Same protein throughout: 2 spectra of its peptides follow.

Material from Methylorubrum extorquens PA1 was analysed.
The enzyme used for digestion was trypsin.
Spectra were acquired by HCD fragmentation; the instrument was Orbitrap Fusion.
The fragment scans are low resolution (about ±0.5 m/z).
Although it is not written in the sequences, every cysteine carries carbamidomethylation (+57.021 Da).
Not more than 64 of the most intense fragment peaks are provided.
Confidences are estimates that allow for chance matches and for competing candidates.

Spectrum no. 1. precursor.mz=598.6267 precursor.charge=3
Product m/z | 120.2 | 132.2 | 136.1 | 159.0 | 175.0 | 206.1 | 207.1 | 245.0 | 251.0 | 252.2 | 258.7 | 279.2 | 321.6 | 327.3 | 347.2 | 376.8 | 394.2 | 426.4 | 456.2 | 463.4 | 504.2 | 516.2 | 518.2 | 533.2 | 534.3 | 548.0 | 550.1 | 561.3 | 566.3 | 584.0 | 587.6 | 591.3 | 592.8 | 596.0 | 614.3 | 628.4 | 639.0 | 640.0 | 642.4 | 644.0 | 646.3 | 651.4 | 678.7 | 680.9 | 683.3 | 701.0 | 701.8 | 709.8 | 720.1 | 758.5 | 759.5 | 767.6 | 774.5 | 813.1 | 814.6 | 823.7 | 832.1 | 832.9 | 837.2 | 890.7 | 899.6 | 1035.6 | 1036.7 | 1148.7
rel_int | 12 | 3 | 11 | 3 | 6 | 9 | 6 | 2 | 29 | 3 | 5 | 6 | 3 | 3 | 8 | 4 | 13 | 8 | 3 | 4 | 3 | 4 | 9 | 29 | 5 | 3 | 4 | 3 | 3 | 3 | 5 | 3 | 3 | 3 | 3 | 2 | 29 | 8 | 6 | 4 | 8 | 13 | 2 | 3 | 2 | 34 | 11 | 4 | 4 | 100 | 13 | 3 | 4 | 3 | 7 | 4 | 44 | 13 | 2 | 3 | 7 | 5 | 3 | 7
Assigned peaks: 347.2 = y3, 533.2 = y4, 646.3 = y5, 759.5 = y6, 651.4 = y10++, 701.0 = y11++, 758.5 = y12++, 832.1 = y13++, 279.2 = b2, 394.2 = b3, 1035.6 = b8, 518.2 = b8++, 516.2 = y4-NH3, 251.0 = a2, 120.2 = imm F, 159.0 = imm W, 534.3 = y4 isotope, 1036.7 = b8 isotope
Candidate peptides:
1. MFDVQREELIWGDR, 0.99

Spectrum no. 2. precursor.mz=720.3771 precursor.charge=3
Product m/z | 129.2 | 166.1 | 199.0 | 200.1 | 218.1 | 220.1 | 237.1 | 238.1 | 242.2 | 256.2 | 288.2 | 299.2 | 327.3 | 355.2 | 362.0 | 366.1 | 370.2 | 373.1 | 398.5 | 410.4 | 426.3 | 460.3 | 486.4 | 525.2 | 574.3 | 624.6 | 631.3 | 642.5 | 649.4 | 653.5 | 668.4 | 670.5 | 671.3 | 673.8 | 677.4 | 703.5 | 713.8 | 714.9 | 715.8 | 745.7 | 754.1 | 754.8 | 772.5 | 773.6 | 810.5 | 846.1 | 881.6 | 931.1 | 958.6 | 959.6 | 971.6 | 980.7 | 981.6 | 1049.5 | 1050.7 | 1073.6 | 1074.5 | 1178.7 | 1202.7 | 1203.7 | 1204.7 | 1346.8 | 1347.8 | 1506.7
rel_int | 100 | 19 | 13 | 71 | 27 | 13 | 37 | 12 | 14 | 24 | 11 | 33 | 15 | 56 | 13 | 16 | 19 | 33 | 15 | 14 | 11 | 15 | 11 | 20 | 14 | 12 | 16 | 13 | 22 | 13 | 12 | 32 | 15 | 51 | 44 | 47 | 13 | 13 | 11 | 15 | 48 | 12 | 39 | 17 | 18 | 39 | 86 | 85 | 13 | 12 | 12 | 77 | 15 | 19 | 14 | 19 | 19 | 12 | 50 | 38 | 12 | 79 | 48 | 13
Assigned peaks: 373.1 = y3, 460.3 = y4, 1049.5 = y9, 525.2 = y9++, 1178.7 = y10, 1346.8 = y12, 673.8 = y12++, 1506.7 = y13, 754.1 = y13++, 810.5 = y14++, 846.1 = y15++, 881.6 = y16++, 931.1 = y17++, 980.7 = y18++, 200.1 = b2, 299.2 = b3, 653.5 = b7, 327.3 = b7++, 129.2 = y1-H2O, 971.6 = y18-H2O++, 370.2 = a4, 398.5 = b4 or b8-H2O++, 1347.8 = y12 isotope
Candidate peptides:
1. AKVVAALCPAEGEQKFSPEK, 0.99

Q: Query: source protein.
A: Polyribonucleotide nucleotidyltransferase (pnp, A9W8P8).

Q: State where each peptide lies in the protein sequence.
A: MFDVQREELIWGDR (1-14), AKVVAALCPAEGEQKFSPEK (274-293).

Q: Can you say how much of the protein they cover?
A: 5% coverage, from 34 of 745 residues.